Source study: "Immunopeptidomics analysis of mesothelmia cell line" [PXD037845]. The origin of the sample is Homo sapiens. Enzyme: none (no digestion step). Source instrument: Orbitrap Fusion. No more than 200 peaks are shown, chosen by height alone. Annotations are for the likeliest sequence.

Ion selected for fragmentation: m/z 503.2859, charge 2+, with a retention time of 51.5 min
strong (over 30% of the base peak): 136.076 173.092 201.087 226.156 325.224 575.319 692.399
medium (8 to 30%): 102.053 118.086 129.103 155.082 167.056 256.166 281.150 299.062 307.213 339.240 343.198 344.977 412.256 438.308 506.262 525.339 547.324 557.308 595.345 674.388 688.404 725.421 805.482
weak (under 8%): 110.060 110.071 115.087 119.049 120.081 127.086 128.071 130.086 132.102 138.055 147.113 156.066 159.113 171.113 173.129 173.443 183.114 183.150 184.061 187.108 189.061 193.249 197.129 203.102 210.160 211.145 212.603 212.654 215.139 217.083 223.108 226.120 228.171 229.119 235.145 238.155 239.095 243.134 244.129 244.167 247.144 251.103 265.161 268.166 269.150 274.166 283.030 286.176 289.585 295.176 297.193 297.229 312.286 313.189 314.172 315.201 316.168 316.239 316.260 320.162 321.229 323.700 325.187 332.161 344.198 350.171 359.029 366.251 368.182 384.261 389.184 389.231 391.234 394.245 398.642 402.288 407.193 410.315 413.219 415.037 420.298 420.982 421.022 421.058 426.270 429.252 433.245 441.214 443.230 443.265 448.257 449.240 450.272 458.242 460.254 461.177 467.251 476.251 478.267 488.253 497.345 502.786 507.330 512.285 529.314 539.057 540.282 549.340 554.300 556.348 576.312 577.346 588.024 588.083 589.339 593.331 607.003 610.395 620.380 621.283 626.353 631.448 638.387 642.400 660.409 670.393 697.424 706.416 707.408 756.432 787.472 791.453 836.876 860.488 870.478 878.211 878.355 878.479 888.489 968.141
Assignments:
y1 118.086
y2 281.150
y3 368.182
y4 467.251
y5 595.345
y6 692.399
y7 805.482
b2 201.087
b3 314.172
b6 638.387
b7 725.421
b8 888.489
y3-H2O 350.171
y4-H2O 449.240
y6-H2O 674.388
y7-H2O 787.472
b6-H2O 620.380
b7-H2O 707.408
b8-H2O 870.478
a2 173.092
a3 286.176
a6 610.395
a7 697.424
a8 860.488
internal VS-CO 159.113
internal LP-CO 183.150
internal VS 187.108
internal LP 211.145
internal EL-CO 215.139
internal SY-CO 223.108
internal PK 226.156
internal KV 228.171
internal EL 243.134
internal SY 251.103
internal KVS-H2O 297.193
internal KVS 315.201
internal PKV 325.224
internal LPK 339.240
internal PKVS 412.256
internal LPKV 438.308
internal KVSY 478.267
internal PKVSY 575.319
imm(Y) 136.076
Proposed peptide: AELPKVSYV (0.99)
Modified residues: none
Formula: C47H76N10O14
Source protein: Glycine receptor subunit beta (GLRB, P48167)
Residues: 318-326
Species: Homo sapiens
Residues whose order the peaks leave open: A1-E2